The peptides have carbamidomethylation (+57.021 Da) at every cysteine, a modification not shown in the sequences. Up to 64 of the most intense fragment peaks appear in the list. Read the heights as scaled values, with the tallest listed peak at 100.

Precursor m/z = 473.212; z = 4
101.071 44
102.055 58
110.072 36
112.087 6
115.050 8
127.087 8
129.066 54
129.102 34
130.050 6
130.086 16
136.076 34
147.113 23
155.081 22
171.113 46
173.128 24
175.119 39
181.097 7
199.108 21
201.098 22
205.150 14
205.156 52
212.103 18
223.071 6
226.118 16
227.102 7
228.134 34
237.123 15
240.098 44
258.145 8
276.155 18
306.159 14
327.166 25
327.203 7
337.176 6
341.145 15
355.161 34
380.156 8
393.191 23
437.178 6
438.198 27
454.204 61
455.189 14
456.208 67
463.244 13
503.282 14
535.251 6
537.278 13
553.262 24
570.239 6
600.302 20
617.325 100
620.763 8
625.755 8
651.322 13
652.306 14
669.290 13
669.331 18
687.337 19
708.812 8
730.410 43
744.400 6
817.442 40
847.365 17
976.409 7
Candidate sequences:
1. TPGAEPPTYECSHCRK, 0.99
Mods: only the fixed ones
Chemical formula: C78H120N24O27S2
Monoisotopic mass: 1888.8196 Da
Explained intensity: 44%
Cleavages seen: 12 of 15
From protein: Zinc finger and BTB domain-containing protein 45 (ZBTB45, Q96K62)
Location: 395-410
Protein's organism: Homo sapiens
Matched peaks:
147.11 → y1 +K
463.24 → y3 +CR
600.30 → y4 +H
687.34 → y5 +S
847.37 → y6 +C
976.41 → y7 +E
570.24 → y8++ +Y
620.76 → y9++ +T
669.29 → y10++ +P
199.11 → b2 +TP
327.17 → b4 +GA
456.21 → b5 +E
553.26 → b6 +P
129.10 → y1-H2O
130.09 → y1-NH3
669.33 → y5-H2O
708.81 → y11-H2O++
181.10 → b2-H2O
438.20 → b5-H2O
535.25 → b6-H2O
171.11 → a2
228.13 → a3
226.12 → int PGA
355.16 → int PGAE
102.06 → imm E
110.07 → imm H
112.09 → imm R-NH3
136.08 → imm Y

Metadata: Sample source (organism): Homo sapiens. Sample conditions: strain: U2OS; material: cells; method: Q Exactive HF; fraction: F1. The protease here was trypsin. Fragmentation was carried out by HCD.